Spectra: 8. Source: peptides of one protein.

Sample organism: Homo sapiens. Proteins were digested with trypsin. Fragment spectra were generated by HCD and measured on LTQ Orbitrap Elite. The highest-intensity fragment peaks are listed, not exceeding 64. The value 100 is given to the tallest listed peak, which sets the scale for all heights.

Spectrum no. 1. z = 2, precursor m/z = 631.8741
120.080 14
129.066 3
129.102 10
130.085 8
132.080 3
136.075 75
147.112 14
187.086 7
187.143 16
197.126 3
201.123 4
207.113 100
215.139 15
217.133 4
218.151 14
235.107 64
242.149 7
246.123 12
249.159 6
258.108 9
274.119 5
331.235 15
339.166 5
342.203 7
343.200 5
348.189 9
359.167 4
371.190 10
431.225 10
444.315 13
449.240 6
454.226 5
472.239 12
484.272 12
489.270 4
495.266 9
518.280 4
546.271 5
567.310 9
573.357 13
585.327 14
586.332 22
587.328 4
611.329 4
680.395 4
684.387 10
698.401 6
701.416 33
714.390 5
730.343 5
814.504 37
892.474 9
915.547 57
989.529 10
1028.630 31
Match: AYLTIQELLAK - 99%
Ion assignments: 129.102 is y(1)-H2O, 130.085 is y(1)-NH3, 136.075 is imm Y, 147.112 is y(1), 187.143 is int(LT-CO), 197.126 is int(LT-H2O), 201.123 is y(2)-NH3, 207.113 is a(2), 215.139 is int(LT), 218.151 is y(2), 235.107 is b(2), 242.149 is int(IQ), 258.108 is int(QE), 331.235 is y(3), 342.203 is y(6)-H2O 2+, 348.189 is b(3), 371.190 is int(IQE), 431.225 is b(4)-H2O, 444.315 is y(4), 449.240 is b(4), 472.239 is int(TIQE), 484.272 is int(IQEL), 573.357 is y(5), 684.387 is y(6)-NH3, 701.416 is y(6), 814.504 is y(7), 915.547 is y(8), 1028.630 is y(9)

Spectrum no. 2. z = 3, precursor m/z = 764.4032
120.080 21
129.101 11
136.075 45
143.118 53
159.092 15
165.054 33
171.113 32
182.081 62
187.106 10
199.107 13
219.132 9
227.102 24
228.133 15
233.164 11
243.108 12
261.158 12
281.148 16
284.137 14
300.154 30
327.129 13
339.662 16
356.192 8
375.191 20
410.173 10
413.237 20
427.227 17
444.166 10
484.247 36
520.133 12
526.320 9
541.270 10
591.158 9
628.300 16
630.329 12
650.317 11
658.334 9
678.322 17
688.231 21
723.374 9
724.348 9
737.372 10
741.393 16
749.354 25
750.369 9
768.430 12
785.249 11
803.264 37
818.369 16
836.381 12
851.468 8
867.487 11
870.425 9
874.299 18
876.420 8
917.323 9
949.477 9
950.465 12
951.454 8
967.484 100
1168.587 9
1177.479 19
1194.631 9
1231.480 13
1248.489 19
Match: GIEILNQVQESLPELSNHASI - 99%
Ion assignments: 143.118 is a(2), 171.113 is b(2), 219.132 is y(2), 300.154 is b(3), 356.192 is int(LNQ), 410.173 is int(SNHA), 413.237 is b(4), 427.227 is y(4), 484.247 is y(9) 2+, 526.320 is b(5), 541.270 is y(5), 628.300 is y(6), 723.374 is y(7)-H2O, 724.348 is y(7)-NH3, 741.393 is y(7), 768.430 is b(7), 867.487 is b(8), 870.425 is y(8), 949.477 is y(9)-H2O, 950.465 is y(9)-NH3, 967.484 is y(9)

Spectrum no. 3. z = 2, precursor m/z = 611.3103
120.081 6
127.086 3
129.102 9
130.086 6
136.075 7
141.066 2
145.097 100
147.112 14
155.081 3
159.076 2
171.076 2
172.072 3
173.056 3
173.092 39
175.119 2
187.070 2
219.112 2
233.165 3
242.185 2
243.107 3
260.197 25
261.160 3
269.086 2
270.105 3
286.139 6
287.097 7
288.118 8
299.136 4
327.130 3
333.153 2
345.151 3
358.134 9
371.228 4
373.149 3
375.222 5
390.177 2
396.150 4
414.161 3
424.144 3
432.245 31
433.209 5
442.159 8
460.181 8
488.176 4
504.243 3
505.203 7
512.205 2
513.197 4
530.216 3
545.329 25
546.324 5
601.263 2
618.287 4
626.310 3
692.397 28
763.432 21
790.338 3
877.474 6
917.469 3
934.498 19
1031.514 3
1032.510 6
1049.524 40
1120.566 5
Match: TADGNAFIGDIK - 99%
Ion assignments: 120.081 is imm F, 129.102 is y(1)-H2O, 130.086 is y(1)-NH3, 145.097 is a(2), 147.112 is y(1), 155.081 is b(2)-H2O, 159.076 is int(AD-CO), 172.072 is int(GN), 173.056 is int(DG), 173.092 is b(2), 187.070 is int(AD), 219.112 is int(AF), 233.165 is int(FI-CO), 242.185 is y(2)-H2O, 243.107 is int(GNA), 260.197 is y(2), 261.160 is int(FI), 270.105 is b(3)-H2O, 286.139 is int(IGD), 287.097 is int(DGN), 288.118 is b(3), 327.130 is b(4)-H2O, 333.153 is int(NAF), 358.134 is int(ADGN), 375.222 is y(3), 390.177 is int(GNAF), 432.245 is y(4), 433.209 is int(FIGD), 442.159 is b(5)-NH3, 512.205 is b(6)-H2O, 513.197 is b(6)-NH3, 530.216 is b(6), 545.329 is y(5), 692.397 is y(6), 763.432 is y(7), 877.474 is y(8), 917.469 is y(9)-NH3, 934.498 is y(9), 1031.514 is y(10)-H2O, 1049.524 is y(10), 1120.566 is y(11)

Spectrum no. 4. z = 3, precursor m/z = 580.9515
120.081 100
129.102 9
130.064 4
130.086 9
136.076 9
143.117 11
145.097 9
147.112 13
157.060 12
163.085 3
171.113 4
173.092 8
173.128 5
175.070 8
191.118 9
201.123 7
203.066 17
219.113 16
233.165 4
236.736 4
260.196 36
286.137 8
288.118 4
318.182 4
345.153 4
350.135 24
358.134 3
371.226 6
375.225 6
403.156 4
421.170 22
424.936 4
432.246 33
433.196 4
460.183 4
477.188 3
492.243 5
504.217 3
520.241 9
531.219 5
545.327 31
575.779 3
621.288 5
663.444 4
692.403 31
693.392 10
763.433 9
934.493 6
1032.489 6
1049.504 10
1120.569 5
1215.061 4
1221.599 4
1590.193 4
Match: SDFAVTADGNAFIGDIK - 99%
Ion assignments: 120.081 is imm F, 129.102 is y(1)-H2O, 130.086 is y(1)-NH3, 143.117 is int(AV-CO), 145.097 is int(TA-CO), 147.112 is y(1), 171.113 is int(AV), 173.092 is int(TA), 173.128 is int(VT-CO), 175.070 is a(2), 191.118 is int(FA-CO), 201.123 is int(VT), 203.066 is b(2), 219.113 is int(FA), 260.196 is y(2), 286.137 is int(IGD), 288.118 is int(TAD), 318.182 is int(FAV), 350.135 is b(3), 358.134 is int(ADGN), 375.225 is y(3), 403.156 is b(4)-H2O, 421.170 is b(4), 432.246 is y(4), 492.243 is a(5), 520.241 is b(5), 545.327 is y(5), 621.288 is b(6), 692.403 is y(6), 763.433 is y(7), 934.493 is y(9), 1032.489 is y(10)-NH3, 1120.569 is y(11), 1221.599 is y(12)

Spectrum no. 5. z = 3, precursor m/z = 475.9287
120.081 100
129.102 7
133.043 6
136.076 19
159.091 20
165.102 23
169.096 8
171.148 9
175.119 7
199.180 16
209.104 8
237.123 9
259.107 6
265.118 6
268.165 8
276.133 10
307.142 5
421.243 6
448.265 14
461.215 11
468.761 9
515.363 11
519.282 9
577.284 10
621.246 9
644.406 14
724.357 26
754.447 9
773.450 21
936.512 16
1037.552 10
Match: FQLTYEEVLKR - 99%
Ion assignments: 120.081 is imm F, 136.076 is imm Y, 175.119 is y(1), 237.123 is int(TY-CO), 259.107 is b(2)-NH3, 265.118 is int(TY), 276.133 is b(2), 468.761 is y(7) 2+, 515.363 is y(4), 519.282 is y(8) 2+, 644.406 is y(5), 773.450 is y(6), 936.512 is y(7), 1037.552 is y(8)

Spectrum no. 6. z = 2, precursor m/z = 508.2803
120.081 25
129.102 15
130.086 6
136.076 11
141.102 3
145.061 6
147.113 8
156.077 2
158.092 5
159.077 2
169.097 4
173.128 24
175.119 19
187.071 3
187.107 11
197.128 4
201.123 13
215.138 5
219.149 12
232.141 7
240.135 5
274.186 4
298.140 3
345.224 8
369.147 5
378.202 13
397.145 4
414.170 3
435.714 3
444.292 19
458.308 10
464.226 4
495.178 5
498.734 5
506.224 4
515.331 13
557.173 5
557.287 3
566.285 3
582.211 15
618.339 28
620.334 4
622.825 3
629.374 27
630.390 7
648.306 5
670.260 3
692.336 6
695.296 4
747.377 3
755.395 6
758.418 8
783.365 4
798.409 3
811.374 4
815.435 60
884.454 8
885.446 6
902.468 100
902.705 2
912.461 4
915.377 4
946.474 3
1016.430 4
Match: ISGENAGLVR - 99%
Ion assignments: 145.061 is int(SG), 158.092 is y(1)-NH3, 159.077 is int(GE-CO), 173.128 is a(2), 175.119 is y(1), 187.071 is int(GE), 201.123 is b(2), 240.135 is b(3)-H2O, 274.186 is y(2), 444.292 is y(4), 515.331 is y(5), 629.374 is y(6), 758.418 is y(7), 798.409 is y(8)-NH3, 815.435 is y(8), 884.454 is y(9)-H2O, 885.446 is y(9)-NH3, 902.468 is y(9)

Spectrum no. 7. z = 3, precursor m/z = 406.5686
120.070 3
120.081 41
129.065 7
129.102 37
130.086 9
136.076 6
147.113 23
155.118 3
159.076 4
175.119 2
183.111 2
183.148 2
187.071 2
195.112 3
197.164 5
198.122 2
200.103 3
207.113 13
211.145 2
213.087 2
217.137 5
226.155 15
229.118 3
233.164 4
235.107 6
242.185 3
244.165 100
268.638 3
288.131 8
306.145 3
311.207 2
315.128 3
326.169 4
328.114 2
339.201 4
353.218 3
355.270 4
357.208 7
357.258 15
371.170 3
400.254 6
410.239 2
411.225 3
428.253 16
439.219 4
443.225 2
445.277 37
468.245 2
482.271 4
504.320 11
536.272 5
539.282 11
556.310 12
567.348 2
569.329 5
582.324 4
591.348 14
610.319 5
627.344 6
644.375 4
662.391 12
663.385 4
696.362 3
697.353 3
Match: KLDAQASFLPK - 99%
Ion assignments: 120.081 is imm F, 129.102 is y(1)-H2O, 130.086 is y(1)-NH3, 147.113 is y(1), 159.076 is int(AS), 183.148 is int(LP-CO), 187.071 is int(DA), 200.103 is int(AQ), 207.113 is int(SF-CO), 211.145 is int(LP), 226.155 is y(2)-H2O, 229.118 is int(LD), 235.107 is int(SF), 242.185 is b(2), 244.165 is y(2), 306.145 is int(ASF), 315.128 is int(DAQ), 339.201 is b(3)-H2O, 357.208 is b(3), 400.254 is a(4), 410.239 is b(4)-H2O, 411.225 is b(4)-NH3, 428.253 is b(4), 504.320 is y(4), 539.282 is b(5)-NH3, 556.310 is b(5), 591.348 is y(5), 610.319 is b(6)-NH3, 627.344 is b(6), 644.375 is y(6)-H2O, 662.391 is y(6), 696.362 is b(7)-H2O, 697.353 is b(7)-NH3

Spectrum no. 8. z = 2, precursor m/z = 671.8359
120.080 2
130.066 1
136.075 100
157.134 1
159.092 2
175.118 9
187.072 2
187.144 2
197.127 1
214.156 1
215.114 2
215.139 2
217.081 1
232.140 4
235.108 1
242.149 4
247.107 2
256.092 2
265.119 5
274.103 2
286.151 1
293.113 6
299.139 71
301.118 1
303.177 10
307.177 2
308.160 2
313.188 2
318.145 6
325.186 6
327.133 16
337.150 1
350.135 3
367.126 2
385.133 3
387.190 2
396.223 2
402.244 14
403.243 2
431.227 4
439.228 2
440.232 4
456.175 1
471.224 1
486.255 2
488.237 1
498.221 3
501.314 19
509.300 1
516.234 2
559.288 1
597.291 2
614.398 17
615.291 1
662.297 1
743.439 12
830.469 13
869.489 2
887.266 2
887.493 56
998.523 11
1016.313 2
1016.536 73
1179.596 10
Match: YYEGSEIVVAGR - 99%
Ion assignments: 136.075 is imm Y, 175.118 is y(1), 187.072 is int(EG), 215.114 is y(2)-NH3, 217.081 is int(SE), 232.140 is y(2), 256.092 is int(EGS-H2O), 265.119 is int(YE-CO), 274.103 is int(EGS), 286.151 is y(3)-NH3, 293.113 is int(YE), 299.139 is a(2), 303.177 is y(3), 327.133 is b(2), 350.135 is int(YEG), 402.244 is y(4), 456.175 is b(3), 501.314 is y(5), 614.398 is y(6), 743.439 is y(7), 830.469 is y(8), 869.489 is y(9)-H2O, 887.493 is y(9), 998.523 is y(10)-H2O, 1016.536 is y(10), 1179.596 is y(11)

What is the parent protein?
Inter-alpha-trypsin inhibitor heavy chain H1 (ITIH1, P19827).

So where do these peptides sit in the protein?
SDFAVTADGNAFIGDIK (98-114), TADGNAFIGDIK (103-114), ISGENAGLVR (128-137), FQLTYEEVLKR (160-170), KLDAQASFLPK (204-214), GIEILNQVQESLPELSNHASI (377-397), YYEGSEIVVAGR (503-514), AYLTIQELLAK (567-577).

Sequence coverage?
Residues covered: 93; residues in the protein: 911; coverage: 10%.